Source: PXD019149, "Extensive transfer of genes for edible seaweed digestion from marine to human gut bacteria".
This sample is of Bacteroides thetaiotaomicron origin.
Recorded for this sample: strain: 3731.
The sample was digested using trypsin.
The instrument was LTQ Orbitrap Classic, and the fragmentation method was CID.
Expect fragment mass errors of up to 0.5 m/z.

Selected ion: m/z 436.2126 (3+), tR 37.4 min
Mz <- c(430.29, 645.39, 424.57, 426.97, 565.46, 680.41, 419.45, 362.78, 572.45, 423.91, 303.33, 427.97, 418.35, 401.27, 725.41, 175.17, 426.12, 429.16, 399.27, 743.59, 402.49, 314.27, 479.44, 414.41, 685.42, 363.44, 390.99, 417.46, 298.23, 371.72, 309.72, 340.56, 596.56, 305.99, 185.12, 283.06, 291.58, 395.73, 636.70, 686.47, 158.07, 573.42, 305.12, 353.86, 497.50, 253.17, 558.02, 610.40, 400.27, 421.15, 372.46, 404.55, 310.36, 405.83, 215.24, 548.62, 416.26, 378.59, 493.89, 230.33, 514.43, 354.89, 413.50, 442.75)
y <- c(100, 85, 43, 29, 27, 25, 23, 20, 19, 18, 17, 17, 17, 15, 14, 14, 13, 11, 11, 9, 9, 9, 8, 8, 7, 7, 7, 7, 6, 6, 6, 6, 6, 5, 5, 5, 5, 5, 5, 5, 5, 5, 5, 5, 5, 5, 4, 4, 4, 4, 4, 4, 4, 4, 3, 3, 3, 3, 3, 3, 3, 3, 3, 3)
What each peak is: [(430.29, "precursor-H2O+++"), (565.46, "y_4"), (680.41, "y_5"), (362.78, "b_6-H2O++"), (303.33, "y_2"), (175.17, "y_1"), (314.27, "b_5++")]
First choice: QKELQDMMQR - 0.98
PTMs: none
Calculated mass: 1305.6169 Da
Error: -0.7 ppm
Share of listed intensity explained: 28%
Cleavages seen: 4 of 9
Protein: Membrane protein (BatF92_02180, A0A0P0F000)
Residues: 89-98
Observed mass: 1305.616 Da